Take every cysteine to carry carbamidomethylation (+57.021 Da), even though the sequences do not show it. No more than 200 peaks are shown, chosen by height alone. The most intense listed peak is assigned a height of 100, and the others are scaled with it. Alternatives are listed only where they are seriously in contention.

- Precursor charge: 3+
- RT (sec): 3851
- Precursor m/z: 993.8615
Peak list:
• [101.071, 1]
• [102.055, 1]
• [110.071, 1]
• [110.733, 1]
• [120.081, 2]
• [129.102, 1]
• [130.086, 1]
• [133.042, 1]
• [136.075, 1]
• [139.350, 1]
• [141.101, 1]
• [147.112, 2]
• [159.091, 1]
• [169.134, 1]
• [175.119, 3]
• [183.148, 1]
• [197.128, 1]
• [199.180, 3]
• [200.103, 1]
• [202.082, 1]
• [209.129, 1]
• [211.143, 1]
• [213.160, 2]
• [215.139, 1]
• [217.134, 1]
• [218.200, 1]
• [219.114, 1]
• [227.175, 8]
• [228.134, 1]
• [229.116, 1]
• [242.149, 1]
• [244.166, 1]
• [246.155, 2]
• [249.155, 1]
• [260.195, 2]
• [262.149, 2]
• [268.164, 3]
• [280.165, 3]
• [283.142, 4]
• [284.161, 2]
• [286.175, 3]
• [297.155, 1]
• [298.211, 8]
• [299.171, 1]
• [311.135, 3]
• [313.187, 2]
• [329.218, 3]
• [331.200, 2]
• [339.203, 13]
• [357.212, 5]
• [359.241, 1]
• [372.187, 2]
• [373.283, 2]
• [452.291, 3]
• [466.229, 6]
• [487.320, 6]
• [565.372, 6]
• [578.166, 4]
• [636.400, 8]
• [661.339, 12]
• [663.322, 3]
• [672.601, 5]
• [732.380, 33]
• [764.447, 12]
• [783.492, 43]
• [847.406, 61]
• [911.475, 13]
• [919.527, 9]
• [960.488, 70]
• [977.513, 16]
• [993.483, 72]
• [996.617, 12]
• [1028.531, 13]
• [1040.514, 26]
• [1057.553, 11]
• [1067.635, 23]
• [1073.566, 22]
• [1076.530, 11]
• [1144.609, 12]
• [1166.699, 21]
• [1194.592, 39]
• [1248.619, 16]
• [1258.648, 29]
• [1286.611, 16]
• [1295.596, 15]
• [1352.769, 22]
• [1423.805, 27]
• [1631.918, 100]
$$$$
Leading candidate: LLAFPLQILAQQASAQM(ox)VEM(ox)NYNLIK
P(correct): 90%
Not ruled out: none in contention
Elemental formula: C134H219N33O39S2
Mass error: +0.6 ppm
Share of listed intensity explained: 10%
Bonds covered: 9 of 25
Source protein: Membrane insertase YidC/Oxa/ALB C-terminal domain-containing protein (PPAR00522_LOCUS14519, A0A7S0VCD6)
Residues: 158-183
Matched peaks:
101.071: imm(Q)
102.055: imm(E)
120.081: imm(F)
129.102: y1-H2O
130.086: y1-NH3
136.075: imm(Y)
147.112: y1
199.180: a2
227.175: b2
244.166: y4++
260.195: y2
298.211: b3
373.283: y3
487.320: y4
911.475: y7
1040.514: y8
1286.611: y10

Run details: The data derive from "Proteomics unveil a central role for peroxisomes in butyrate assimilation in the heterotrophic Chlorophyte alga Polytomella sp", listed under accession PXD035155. The sample under study is from Polytomella sp. SAG 198.80. Experimental condition: strain: SAG 198.80; material: cells; medium: HBP medium with butyrate (1 gC/L); time: exponential growth phase. Digestion enzyme: trypsin. Instrument for these spectra: Q Exactive HF.